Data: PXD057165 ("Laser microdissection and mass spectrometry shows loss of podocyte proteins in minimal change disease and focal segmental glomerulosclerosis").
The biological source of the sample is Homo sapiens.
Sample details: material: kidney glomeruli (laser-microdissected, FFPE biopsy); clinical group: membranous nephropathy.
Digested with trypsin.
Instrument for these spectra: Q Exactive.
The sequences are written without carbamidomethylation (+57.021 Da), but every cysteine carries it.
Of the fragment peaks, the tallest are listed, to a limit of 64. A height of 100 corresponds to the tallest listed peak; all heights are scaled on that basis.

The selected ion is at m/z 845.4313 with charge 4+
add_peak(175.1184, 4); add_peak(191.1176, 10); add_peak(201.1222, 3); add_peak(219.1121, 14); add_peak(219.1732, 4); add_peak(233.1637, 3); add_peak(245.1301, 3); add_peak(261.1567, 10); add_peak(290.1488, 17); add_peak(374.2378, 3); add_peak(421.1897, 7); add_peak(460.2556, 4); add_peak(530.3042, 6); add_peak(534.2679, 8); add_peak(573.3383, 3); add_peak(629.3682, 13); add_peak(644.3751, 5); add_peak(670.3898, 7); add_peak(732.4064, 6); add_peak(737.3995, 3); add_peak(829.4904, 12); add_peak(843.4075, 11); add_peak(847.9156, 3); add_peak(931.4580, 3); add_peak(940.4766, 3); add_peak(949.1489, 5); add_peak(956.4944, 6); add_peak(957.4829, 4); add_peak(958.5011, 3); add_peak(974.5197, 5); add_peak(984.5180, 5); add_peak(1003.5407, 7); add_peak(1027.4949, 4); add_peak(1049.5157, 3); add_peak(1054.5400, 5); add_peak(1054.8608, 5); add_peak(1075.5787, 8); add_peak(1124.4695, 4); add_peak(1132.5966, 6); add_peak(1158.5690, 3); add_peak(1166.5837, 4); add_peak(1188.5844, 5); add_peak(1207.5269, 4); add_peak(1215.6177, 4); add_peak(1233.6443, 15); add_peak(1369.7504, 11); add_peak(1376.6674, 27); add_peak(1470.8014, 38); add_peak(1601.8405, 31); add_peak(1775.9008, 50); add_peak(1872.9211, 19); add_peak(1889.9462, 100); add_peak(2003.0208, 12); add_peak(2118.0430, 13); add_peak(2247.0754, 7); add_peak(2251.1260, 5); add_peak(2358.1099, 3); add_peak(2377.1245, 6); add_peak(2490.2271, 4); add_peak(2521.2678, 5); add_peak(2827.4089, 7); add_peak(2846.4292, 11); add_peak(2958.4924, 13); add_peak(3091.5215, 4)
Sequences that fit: {"AFAMIIDKLEEDINSSMTNSTAASRPPVTLR": "99%"}
Mods: none; Theoretical neutral mass: 3377.6959 Da; Matched intensity: 65%; Bond coverage: 15 of 30; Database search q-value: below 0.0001; Protein match: Poly(rC)-binding protein 1 (PCBP1, Q15365); Position in protein: 71-101; Species: Homo sapiens; Order not fixed by the main ion series: A1-F2, I6-L9, N19-T29
Peak assignments: 175.1184 is y1; 191.1176 is a2; 201.1222 is VT internal; 219.1121 is b2; 245.1301 is MI internal; 290.1488 is b3; 421.1897 is b4; 534.2679 is b5; 949.1489 is y26^3; 1132.5966 is b10; 1188.5844 is y22^2; 1369.7504 is y13; 1376.6674 is b12; 1470.8014 is y14; 1601.8405 is y15; 1775.9008 is y17; 1872.9211 is y18-NH3; 1889.9462 is y18; 2003.0208 is y19; 2118.0430 is y20; 2247.0754 is y21; 2358.1099 is y22-H2O; 2827.4089 is y26-H2O; 2958.4924 is y27; 3091.5215 is b29